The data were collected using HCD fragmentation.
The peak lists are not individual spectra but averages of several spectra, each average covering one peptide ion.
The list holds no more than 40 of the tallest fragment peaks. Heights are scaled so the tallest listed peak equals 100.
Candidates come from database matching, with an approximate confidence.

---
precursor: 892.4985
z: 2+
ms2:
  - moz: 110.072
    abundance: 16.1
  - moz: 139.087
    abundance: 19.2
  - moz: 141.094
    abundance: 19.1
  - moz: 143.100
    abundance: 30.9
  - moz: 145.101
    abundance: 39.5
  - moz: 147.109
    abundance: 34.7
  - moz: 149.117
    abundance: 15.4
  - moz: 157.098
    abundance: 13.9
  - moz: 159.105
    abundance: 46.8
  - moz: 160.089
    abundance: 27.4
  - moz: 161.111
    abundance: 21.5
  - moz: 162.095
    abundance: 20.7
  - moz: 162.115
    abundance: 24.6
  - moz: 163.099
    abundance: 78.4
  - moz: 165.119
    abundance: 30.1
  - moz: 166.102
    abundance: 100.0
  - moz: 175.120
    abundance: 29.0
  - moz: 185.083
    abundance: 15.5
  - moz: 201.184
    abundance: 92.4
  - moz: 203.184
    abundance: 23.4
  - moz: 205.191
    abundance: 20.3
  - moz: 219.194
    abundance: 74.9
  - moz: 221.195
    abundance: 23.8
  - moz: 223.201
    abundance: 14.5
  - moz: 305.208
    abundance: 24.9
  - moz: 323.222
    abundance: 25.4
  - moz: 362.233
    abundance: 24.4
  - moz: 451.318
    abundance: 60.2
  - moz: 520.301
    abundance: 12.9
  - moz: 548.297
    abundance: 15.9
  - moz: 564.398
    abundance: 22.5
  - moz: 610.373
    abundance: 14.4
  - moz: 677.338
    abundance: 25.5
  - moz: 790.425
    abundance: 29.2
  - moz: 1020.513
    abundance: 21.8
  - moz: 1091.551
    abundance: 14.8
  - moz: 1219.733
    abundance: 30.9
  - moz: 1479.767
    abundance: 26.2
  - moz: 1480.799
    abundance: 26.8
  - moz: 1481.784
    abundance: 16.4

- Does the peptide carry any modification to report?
  Yes, an iTRAQ 8-plex tag on the N-terminus and an iTRAQ 8-plex tag on K11.

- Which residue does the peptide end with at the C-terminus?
  Lysine, i.e. K.

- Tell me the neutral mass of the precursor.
  (m/z − 1.00728) × 2 = 1782.982 Da.

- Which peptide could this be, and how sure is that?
  (itraq8)-GGEELTEAEIK(itraq8) - 99%

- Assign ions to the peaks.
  {"451.318": "y1+ +K(itraq8)", "564.398": "y2+ +I", "362.233": "b1+ +(itraq8)-G", "548.297": "b3+ +GE", "677.338": "b4+ +E", "790.425": "b5+ +L", "1020.513": "b7+ +TE", "1091.551": "b8+ +A", "520.301": "a3+", "305.208": "whole tag"}